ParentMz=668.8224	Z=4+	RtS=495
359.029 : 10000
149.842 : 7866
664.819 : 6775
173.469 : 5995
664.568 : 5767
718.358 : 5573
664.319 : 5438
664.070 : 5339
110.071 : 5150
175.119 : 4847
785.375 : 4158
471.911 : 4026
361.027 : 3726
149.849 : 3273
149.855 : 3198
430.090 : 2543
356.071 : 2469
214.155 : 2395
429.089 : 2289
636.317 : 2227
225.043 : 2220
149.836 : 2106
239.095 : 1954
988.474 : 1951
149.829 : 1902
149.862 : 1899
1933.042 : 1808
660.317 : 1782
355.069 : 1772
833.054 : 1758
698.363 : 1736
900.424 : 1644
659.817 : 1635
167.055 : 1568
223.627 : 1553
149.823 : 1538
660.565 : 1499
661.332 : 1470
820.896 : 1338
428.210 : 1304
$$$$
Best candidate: (tmt)-ESSAGGHSSN(deam)NSRPISPSAGDRDR as its M+1 isotope (unlikely); else (tmt)-ESSAGGHSSNN(deam)SRPISPSAGDRDR as its M+1 isotope (unlikely)
Neutral mass: 2671.260 Da (M+1 peak)
Assignments, taking the likeliest candidate: 664.819 -> precursor-NH3++++ M+2, 664.568 -> precursor-NH3++++ M+1, 718.358 -> b6, 664.319 -> precursor-NH3++++, 664.070 -> precursor-H2O++++, 110.071 -> immonium H, 175.119 -> y1, 471.911 -> y13+++, 833.054 -> b23+++, 698.363 -> y13-H2O++, 900.424 -> y17-NH3++, 223.627 -> y3++, 661.332 -> b5, 428.210 -> b7++

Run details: Sample species: Thermochaetoides thermophila. Sample conditions: strain: CGMCC 3.17990; material: mycelium; medium: CCM medium; time: 3 days growth; temperature: 30, 50 and 55 °C mixed in one TMT set; fraction: 2. Digestion protease: trypsin. How were the spectra acquired? On Q Exactive Plus, using HCD.